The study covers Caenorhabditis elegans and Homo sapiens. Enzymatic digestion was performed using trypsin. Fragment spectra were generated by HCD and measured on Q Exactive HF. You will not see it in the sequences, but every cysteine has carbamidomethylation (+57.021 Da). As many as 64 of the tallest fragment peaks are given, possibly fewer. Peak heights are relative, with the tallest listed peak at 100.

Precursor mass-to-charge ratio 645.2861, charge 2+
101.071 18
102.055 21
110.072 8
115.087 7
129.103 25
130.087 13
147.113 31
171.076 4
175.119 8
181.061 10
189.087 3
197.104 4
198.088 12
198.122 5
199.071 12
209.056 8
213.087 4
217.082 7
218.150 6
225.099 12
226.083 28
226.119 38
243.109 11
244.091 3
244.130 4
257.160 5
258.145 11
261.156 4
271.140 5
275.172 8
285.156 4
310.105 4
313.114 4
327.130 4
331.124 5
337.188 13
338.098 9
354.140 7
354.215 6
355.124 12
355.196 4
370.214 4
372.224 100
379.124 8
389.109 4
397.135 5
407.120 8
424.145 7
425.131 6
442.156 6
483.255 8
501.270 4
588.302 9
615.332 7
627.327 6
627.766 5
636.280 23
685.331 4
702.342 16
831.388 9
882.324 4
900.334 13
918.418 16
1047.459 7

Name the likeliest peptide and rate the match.
QNESENSEPQK (99%)

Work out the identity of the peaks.
a1 (101.071), imm E (102.055), y1-H2O (129.103), y1-NH3 (130.087), y1 (147.113), internal ES-CO (189.087), internal PQ-CO (198.122), internal ES-H2O (199.071), internal ES (217.082), b2-H2O (225.099), b2-NH3 (226.083), internal PQ (226.119), b2 (243.109), internal NE (244.091), y2-H2O (257.160), y2-NH3 (258.145), y2 (275.172), internal NES-H2O (313.114), internal NES (331.124), b3-H2O (354.140), y3-H2O (354.215), b3-NH3 (355.124), y3-NH3 (355.196), y3 (372.224), b4-NH3 (442.156), y4-H2O (483.255), y4 (501.270), y5 (588.302), p-H2O++ (636.280), y6 (702.342), y7 (831.388), b8-H2O (900.334), y8 (918.418), y9 (1047.459)

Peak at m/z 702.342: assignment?
The ion y6 accounts for m/z 702.342: the last 6 residues (NSEPQK), charge 1+.

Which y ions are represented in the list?
y1, y2, y3, y4, y5, y6, y7, y8 and y9.

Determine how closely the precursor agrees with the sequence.
The deviation from the calculated m/z of 645.2838 is +3.5 ppm.